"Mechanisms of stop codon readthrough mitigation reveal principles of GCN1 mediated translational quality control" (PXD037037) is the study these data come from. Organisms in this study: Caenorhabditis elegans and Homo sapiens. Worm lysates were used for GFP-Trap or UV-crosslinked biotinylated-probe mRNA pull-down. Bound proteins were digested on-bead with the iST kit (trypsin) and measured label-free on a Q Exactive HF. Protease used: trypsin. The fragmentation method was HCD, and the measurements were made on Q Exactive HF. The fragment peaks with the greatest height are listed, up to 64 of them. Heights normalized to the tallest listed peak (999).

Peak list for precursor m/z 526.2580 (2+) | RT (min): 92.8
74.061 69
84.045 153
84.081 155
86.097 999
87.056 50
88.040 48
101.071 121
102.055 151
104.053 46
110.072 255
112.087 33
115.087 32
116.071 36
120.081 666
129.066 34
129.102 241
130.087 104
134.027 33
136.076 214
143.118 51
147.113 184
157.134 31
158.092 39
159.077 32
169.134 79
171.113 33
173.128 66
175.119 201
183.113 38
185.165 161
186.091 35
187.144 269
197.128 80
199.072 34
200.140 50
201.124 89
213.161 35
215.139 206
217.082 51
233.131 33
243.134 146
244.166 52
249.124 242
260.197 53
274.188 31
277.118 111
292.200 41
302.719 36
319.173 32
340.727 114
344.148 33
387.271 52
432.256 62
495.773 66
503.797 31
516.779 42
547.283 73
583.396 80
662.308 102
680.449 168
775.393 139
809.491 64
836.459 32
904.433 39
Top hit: FEIDDLSGR (0.99)
Modifications: none
Chemical formula: C45H70N12O17
Calculated monoisotopic mass: 1050.4982 Da
Precursor error: +3.1 ppm
Intensity explained: 44%
Protein match: Intron-binding protein aquarius (emb-4, Q9U1Q7)
Position in protein: 314-322
Protein's organism: Caenorhabditis elegans
Measured neutral mass: 1050.501 Da
Peak annotations: 175.119 [y1]; 319.173 [y3]; 432.256 [y4]; 547.283 [y5]; 662.308 [y6]; 775.393 [y7]; 904.433 [y8]; 277.118 [b2]; 158.092 [y1-17]; 249.124 [a2]; 84.045 [imm. E-18]; 86.097 [imm. L/I]; 88.040 [imm. D]; 102.055 [imm. E]; 112.087 [imm. R-17]; 120.081 [imm. F]
Apparently also in the isolation window: LEEPPVLVR (2+), giving 243.134 [b2]; 274.188 [y2]; 387.271 [y3]; 583.396 [y5]; 680.449 [y6]; 809.491 [y7]